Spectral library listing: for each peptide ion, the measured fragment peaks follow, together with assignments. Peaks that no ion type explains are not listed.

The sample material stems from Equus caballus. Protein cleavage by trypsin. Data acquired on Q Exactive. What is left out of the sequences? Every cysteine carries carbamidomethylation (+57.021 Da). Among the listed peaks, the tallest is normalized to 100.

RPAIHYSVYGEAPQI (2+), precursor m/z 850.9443
BEGIN PEAKS
101.072 [11] [immonium Q]
110.072 [8] [immonium H]
136.076 [20] [immonium Y]
141.102 [8] [int(PA-CO)]
169.097 [10] [int(PA)]
198.124 [19] [int(PQ-CO)]
226.119 [100] [int(PQ)]
242.150 [24] [y2-H2O]
243.134 [17] [y2-NH3]
258.109 [7] [int(GEA)]
260.161 [15] [y2]
340.187 [29] [y3-NH3]
357.214 [80] [y3]
404.217 [17] [b7-H2O(2+)]
413.223 [22] [b7(2+)]
438.281 [7] [b4]
453.751 [20] [b8-H2O(2+)]
462.756 [17] [b8(2+)]
572.799 [11] [b10(2+)]
575.343 [13] [b5]
637.320 [11] [b11(2+)]
896.510 [15] [a8]
924.504 [10] [b8]
1144.588 [9] [b10]
1245.641 [24] [a11]
1256.609 [11] [b11-NH3]
1273.634 [55] [b11]
1316.677 [49] [a12]
1344.671 [26] [b12]
END PEAKS
Certainty: 99%